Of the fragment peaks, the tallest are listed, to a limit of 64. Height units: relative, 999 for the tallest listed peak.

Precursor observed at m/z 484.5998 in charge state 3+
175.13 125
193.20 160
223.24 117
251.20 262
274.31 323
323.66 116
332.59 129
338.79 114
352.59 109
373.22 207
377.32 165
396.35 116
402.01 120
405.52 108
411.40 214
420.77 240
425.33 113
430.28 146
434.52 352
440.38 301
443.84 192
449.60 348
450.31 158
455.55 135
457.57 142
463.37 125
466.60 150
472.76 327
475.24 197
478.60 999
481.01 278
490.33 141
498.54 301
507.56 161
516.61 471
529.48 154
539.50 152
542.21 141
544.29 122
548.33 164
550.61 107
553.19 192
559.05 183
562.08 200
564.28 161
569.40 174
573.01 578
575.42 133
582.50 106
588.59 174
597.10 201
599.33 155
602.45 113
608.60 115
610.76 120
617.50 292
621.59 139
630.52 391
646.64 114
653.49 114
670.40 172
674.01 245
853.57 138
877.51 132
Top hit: HLKPVEQKAIDSS
Assignment confidence: almost certain, 99%
Modifications: none
Precursor mass error: -0.3 ppm
Matched intensity: 32%
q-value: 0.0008
Protein: Large ribosomal subunit protein uL30m (MRPL30, A0A6J0UMI7)
Taxon: Pogona vitticeps
Measured neutral mass: 1450.778 Da
Annotated peaks:
y2	193.20
y8	877.51
b2	251.20
b5	575.42
b8^2+	481.01
b9^2+	516.61
b10^2+	573.01
b11^2+	630.52
b12^2+	674.01
b12^3+	449.60
a2	223.24
precursor-H2O^3+	478.60

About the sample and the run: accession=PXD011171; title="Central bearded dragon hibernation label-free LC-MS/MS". The sample is from Pogona vitticeps. Cleavage enzyme: trypsin. Which instrument? Orbitrap Fusion Lumos. Fragment m/z values are accurate only to about 0.5.